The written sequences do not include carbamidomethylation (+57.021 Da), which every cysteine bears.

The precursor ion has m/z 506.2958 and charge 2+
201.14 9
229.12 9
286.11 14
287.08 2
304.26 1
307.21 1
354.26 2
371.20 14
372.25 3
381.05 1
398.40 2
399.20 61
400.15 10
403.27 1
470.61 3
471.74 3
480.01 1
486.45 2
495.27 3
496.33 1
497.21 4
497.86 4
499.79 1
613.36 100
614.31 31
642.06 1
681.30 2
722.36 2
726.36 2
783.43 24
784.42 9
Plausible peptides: {"DLGLPIVER": "99%"}
Calculated monoisotopic mass: 1010.5760 Da | Precursor mass error: +1.0 ppm | Cleavages seen: 3 of 8 | Organism: Eubacterium limosum
Fragment annotation: 613.36 y5, 399.20 b4, 614.31 y5+i, 783.43 y7, 371.20 a4, 286.11 b3, 400.15 b4+i, 784.42 y7+i, 229.12 b2, 201.14 a2, 497.21 precursor-H2O^2, 726.36 y6

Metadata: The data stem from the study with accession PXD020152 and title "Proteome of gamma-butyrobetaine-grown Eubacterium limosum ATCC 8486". Organism of origin: Eubacterium limosum. Experimental condition: strain: ATCC 8486; genome: CP019962.1; material: cells; treatment: gamma-butyrobetaine as growth substrate; dose: 50 mM; medium: defined anaerobic low salt medium. The proteins were cleaved with trypsin. Acquired on Orbitrap Fusion. Fragment masses are of low resolution, good to about 0.5 m/z.